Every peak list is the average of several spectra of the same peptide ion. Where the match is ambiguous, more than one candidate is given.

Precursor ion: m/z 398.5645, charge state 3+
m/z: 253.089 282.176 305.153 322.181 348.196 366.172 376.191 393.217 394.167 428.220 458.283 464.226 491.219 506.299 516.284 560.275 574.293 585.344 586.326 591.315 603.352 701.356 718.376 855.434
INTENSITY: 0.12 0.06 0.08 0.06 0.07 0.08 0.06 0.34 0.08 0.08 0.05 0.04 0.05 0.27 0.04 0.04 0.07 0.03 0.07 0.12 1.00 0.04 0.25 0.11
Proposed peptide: KPLHDPIAFR [confident]
Mods: none
What each peak is: 253.089: internal-HD; 282.176: internal-PIA; 305.153: y2-NH3; 322.181: y2; 348.196: internal-PLH; 366.172: internal-LHD; 376.191: y3-NH3; 393.217: y3; 428.220: y7++; 458.283: b4-H2O; 506.299: y4; 560.275: internal-PLHDP; 574.293: b5-NH3; 586.326: y5-NH3; 591.315: b5; 603.352: y5; 701.356: y6-NH3; 718.376: y6; 855.434: y7

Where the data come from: Derived from Zea mays. Ion dissociation was performed by CID.